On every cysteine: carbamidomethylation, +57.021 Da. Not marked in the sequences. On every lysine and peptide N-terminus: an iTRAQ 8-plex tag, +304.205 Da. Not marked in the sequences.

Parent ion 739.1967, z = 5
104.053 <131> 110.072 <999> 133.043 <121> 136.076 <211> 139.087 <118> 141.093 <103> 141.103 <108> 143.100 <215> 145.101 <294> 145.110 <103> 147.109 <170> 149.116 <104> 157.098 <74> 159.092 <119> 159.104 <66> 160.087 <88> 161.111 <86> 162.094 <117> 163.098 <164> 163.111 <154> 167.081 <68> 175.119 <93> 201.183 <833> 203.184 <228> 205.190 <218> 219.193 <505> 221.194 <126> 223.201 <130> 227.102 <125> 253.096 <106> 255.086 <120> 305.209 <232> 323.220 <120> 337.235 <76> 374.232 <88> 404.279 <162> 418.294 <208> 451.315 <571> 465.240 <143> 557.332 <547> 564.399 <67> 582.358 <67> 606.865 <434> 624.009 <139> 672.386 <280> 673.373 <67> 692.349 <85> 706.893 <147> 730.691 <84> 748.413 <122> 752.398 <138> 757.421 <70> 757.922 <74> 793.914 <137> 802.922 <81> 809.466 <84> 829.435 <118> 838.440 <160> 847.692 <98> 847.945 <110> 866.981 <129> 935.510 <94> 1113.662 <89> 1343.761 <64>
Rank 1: LVRPEVDVMCTAFHDN[Deamidated]EETFLKK (confidence 0.85)
Chemical formula: C143[13C]21H263N40[15N]3O48S2 | Calculated monoisotopic mass: 3690.9518 Da | Precursor error: -1.3 ppm | Intensity explained: 44% | Source protein: Albumin (ALB, P02768) | Residues: 139-161 | Organism: Homo sapiens | Measured neutral mass: 3690.947 Da | Order not shown by the fragments: V2-R3, P4-D7, E17-K22
Assignments:
110.072	H immonium
451.315	y1
557.332	b7++
606.865	b8++
672.386	b9++
418.294	b1
838.440	b12++
624.009	y10+++
752.398	b10++
793.914	b11-H2O++
104.053	M immonium
866.981	y9++
227.102	PE internal
133.043	C(cam) immonium
829.435	b12-H2O++
935.510	y10++
1113.662	b7
692.349	b15+++
809.466	y8++
730.691	b16+++
802.922	b11++
337.235	b3++
1343.761	b9

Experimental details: Sample origin: Homo sapiens. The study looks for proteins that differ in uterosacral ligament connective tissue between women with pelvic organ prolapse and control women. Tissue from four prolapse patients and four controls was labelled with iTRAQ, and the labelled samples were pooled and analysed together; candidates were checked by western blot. Experimental condition: material: uterosacral ligament connective tissue. Protein cleavage by trypsin. Data were collected on Q Exactive.